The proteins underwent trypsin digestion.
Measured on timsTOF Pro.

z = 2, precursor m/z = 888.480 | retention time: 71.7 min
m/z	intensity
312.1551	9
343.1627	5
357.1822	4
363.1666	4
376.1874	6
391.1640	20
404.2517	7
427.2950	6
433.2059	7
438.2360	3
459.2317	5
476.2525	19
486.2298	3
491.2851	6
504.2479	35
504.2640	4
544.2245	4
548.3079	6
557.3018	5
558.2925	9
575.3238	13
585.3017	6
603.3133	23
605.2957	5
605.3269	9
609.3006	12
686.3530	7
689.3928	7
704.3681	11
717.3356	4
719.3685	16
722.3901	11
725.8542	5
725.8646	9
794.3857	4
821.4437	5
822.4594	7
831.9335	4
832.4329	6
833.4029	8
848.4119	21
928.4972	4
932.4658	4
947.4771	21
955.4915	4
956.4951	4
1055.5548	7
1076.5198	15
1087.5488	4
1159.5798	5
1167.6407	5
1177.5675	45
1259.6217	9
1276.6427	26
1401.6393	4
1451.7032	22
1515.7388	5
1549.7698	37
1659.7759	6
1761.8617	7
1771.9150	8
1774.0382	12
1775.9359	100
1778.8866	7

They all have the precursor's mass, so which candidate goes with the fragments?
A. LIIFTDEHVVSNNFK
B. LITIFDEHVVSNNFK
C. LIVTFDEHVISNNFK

C fits best.

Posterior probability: 99%
Peak annotations: 427.2950 [b4], 575.3238 [b10-H2O(2+)], 609.3006 [y5], 689.3928 [b6], 704.3681 [y6-H2O], 717.3356 [y12-NH3(2+)], 722.3901 [y6], 725.8542 [y12(2+)], 821.4437 [y7], 831.9335 [y14(2+)], 832.4329 [y14(2+) iso1], 955.4915 [b8], 956.4951 [b8 iso1], 1087.5488 [y9], 1167.6407 [b10], 1549.7698 [y13], 1775.9359 [precursor]